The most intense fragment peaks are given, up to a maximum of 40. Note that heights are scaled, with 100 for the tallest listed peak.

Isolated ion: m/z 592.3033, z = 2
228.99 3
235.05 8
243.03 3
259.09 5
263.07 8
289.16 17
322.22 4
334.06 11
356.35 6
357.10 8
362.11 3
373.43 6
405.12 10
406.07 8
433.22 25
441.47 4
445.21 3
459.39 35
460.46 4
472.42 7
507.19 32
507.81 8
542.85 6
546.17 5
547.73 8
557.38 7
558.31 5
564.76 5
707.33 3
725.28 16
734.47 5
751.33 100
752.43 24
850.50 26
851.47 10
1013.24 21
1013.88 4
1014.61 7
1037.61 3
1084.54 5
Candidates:
#1 VAYVYEPNTK (confidence 0.99)
PTMs: none | Molecular formula: C55H82N12O17 | Monoisotopic mass: 1182.5921 Da | Precursor error: -0.0 ppm | Cleavages seen: 7 of 9 | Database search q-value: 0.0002
Ion assignments:
362.11 → y3
459.39 → y4
751.33 → y6
850.50 → y7
1013.24 → y8
507.19 → y8 2+
1084.54 → y9
542.85 → y9 2+
334.06 → b3
433.22 → b4
725.28 → b6
1037.61 → b9
707.33 → b6-H2O
405.12 → a4
460.46 → y4 iso1
752.43 → y6 iso1
851.47 → y7 iso1

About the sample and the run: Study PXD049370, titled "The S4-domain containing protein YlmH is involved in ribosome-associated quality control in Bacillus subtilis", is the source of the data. The sample was prepared from Bacillus subtilis subsp. subtilis str. 168. The sample: strain: 168; material: cells; medium: LB; extract: anti-FLAG affinity pull-down, in-gel tryptic digest. Digestion was done with trypsin. The peptides were measured on Q Exactive Plus. Fragment tolerance: 0.5 m/z.